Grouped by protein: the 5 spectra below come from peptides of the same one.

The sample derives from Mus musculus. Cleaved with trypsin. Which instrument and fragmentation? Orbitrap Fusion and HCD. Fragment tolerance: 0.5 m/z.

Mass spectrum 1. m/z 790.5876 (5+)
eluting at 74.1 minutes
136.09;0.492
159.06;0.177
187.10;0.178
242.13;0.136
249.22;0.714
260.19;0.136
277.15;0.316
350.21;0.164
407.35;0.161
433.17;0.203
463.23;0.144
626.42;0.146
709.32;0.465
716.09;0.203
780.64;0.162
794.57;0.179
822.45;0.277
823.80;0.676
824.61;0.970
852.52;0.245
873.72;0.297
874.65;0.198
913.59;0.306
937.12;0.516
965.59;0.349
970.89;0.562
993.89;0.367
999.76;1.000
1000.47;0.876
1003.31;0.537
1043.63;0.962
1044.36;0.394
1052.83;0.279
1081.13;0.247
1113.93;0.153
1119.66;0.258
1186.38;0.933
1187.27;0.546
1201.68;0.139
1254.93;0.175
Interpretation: IYGEMDIMSTATQHPAVVGDSVSETQHVLSKDDFLK
How sure: 99%
Explained peaks: 136.09 immonium Y, 249.22 a2, 260.19 y2, 277.15 b2, 407.35 y3, 463.23 b4, 709.32 b6, 716.09 y12 2+, 780.64 y13 2+, 822.45 b7, 852.52 y7, 913.59 y25 3+, 937.12 y26 3+, 965.59 y8, 970.89 y27 3+, 999.76 y28 3+, 1003.31 y18 2+, 1043.63 y29 3+ or y19-H2O 2+, 1052.83 y19 2+, 1081.13 y30 3+, 1119.66 y31 3+, 1186.38 y22 2+, 1201.68 y10, 1254.93 y23 2+

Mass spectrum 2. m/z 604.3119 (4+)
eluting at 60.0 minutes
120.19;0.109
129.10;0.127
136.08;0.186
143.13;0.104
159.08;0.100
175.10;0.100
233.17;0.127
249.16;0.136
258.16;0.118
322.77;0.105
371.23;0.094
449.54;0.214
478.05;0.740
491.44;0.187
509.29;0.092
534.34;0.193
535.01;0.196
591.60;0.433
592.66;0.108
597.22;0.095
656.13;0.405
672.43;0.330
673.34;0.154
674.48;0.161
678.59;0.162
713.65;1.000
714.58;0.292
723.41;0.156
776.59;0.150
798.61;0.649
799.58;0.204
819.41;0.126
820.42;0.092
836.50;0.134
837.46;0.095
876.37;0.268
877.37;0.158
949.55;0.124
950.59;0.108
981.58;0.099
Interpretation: EHQNYFGIDENLGPVAVSIRR
How sure: 99%
Explained peaks: 120.19 immonium F, 136.08 immonium Y, 175.10 y1, 249.16 b2-H2O, 449.54 y8 2+, 478.05 y9 2+, 509.29 b4, 534.34 y10 2+, 591.60 y11 2+, 656.13 y12 2+, 672.43 b5, 673.34 b5 isotope, 674.48 b11 2+, 713.65 y13 2+, 798.61 y15 2+, 819.41 b6, 876.37 b7, 877.37 b7 isotope

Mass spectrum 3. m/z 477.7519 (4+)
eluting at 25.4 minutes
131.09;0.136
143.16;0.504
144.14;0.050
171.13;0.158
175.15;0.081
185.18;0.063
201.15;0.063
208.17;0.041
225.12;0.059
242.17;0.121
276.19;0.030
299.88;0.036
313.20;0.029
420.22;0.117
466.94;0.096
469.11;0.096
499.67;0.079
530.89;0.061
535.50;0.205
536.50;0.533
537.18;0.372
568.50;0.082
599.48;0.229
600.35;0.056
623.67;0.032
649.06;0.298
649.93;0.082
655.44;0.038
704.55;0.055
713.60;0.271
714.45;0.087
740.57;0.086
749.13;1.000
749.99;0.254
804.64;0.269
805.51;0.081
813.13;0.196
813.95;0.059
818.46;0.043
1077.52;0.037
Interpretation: AVLQAEVQHLRQDNMR
How sure: 99%
Explained peaks: 143.16 a2, 171.13 b2, 175.15 y1, 242.17 b5 2+, 420.22 y3, 466.94 y7 2+, 499.67 y12 3+, 535.50 y8 2+ or y4, 536.50 b10-H2O 2+ or y13-H2O 3+, 599.48 y9 2+, 623.67 b11 2+, 649.06 y10 2+, 704.55 y11-H2O 2+, 713.60 y11 2+, 749.13 y12 2+, 813.13 y13 2+

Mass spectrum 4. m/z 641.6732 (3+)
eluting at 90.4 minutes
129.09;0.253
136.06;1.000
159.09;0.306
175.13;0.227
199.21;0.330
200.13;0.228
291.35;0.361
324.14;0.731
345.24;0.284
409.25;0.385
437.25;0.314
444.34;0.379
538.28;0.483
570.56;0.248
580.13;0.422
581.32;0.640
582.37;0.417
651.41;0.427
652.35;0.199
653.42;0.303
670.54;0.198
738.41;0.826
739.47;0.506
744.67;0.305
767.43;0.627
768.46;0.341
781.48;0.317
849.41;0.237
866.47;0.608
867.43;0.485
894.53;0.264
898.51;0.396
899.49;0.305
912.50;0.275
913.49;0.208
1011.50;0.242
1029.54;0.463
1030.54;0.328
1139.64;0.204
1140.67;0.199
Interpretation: DAHLFSIGAIMWHVVAR
How sure: 99%
Explained peaks: 159.09 immonium W, 175.13 y1, 291.35 y5 2+, 324.14 b3, 345.24 y3, 437.25 b4, 444.34 y4, 570.56 y10 2+, 581.32 y5, 670.54 y12 2+, 767.43 y6, 768.46 y6 isotope, 894.53 b9-H2O, 898.51 y7, 912.50 b9, 1011.50 y8, 1139.64 y10

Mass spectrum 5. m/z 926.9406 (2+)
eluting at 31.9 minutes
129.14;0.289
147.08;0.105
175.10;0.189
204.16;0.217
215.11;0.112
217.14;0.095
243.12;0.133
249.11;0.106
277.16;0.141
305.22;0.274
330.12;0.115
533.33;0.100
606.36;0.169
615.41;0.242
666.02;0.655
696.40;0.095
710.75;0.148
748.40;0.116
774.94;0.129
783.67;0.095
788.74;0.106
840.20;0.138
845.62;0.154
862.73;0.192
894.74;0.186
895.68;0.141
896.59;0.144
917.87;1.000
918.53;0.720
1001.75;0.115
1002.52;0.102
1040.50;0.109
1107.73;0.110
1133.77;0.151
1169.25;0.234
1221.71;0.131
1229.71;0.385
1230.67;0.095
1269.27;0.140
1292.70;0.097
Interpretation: EFMDTPGERSPSTLTGK
How sure: 99%
Explained peaks: 129.14 y1-H2O, 147.08 y1, 204.16 y2, 249.11 a2, 277.16 b2, 305.22 y3, 606.36 y6, 615.41 y12 2+ or b11-H2O 2+, 666.02 y13 2+, 774.94 b14 2+, 862.73 y16 2+, 917.87 precursor-H2O 2+, 1229.71 y12, 1230.67 y12 isotope

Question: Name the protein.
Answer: Signal-induced proliferation-associated 1-like protein 2 (Sipa1l2, Q80TE4).